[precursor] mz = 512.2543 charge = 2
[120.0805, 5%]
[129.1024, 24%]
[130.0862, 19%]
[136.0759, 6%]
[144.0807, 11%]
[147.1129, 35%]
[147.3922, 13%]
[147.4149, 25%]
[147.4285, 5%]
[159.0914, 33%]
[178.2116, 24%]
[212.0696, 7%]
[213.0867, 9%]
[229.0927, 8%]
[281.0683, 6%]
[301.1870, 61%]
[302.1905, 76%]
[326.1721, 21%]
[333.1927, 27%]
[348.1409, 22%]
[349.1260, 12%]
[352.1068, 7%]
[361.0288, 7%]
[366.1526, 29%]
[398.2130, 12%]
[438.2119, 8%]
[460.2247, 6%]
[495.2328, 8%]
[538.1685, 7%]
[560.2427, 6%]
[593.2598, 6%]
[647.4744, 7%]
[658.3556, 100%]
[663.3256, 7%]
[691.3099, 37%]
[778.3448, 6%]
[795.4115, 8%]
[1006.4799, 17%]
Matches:
#1 NNHPDLWK (good)
Modified residues: none; Precursor error: +0.7 ppm; Neutral mass: 1022.494 Da; Residues whose order the peaks leave open: P4-L6
Identified fragments:
- 658.3556: y5
- 691.3099: b6
- 147.1129: y1
- 159.0914: W immonium
- 366.1526: b3
- 333.1927: y2
- 129.1024: y1-H2O
- 348.1409: b3-H2O
- 326.1721: internal PDL
- 130.0862: y1-NH3
- 349.1260: b3-NH3
- 398.2130: y6^2+
- 213.0867: internal PD
- 229.0927: b2
- 795.4115: y6
- 212.0696: b2-NH3
- 663.3256: a6

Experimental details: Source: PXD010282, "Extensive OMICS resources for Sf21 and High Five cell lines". The study's record names Spodoptera frugiperda and Trichoplusia ni. Sample conditions: strain: High Five; material: cells; extract: tryptic peptides, high pH reversed-phase prefractionated; method: MaxQuant Andromeda peak list, HCD FTMS. Digestion protease: trypsin. Multiply charged fragments may be listed at their singly charged m/z, since the data were charge-deconvoluted.